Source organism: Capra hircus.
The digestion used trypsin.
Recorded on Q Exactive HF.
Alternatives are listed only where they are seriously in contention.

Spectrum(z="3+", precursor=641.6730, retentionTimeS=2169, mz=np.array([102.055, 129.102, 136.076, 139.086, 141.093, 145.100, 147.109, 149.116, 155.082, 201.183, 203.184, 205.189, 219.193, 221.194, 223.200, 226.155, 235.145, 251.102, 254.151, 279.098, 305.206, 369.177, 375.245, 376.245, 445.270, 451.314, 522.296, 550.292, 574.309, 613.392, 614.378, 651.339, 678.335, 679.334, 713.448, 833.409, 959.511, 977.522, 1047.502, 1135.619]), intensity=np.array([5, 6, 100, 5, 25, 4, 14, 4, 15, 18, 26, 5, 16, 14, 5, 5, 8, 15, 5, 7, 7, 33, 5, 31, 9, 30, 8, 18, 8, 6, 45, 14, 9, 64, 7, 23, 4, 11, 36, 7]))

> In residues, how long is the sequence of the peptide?
It contains 11 residues.

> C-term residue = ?
It is lysine (K).

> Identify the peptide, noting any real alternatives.
* [+304.2054]-AC[+71.0371]EPGVDYVYK[+304.2054] (prob. 0.90)

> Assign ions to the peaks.
mz,ion
136.08,imm(Y)
679.33,b3
614.38,y2
1047.50,b7
369.18,int(PGVD)
376.25,b1
451.31,y1
833.41,b5
550.29,b2
251.10,int(DY-CO)
155.08,int(PG)
651.34,a3
522.30,a2
574.31,y7^2
713.45,y3
279.10,int(DY)
102.06,imm(E)

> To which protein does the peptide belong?
Complement C3 (C3, Q2UVX4, Bos taurus), residues 1534 to 1544; it is shared, with other genes numbering 10.

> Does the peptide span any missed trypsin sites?
None were missed.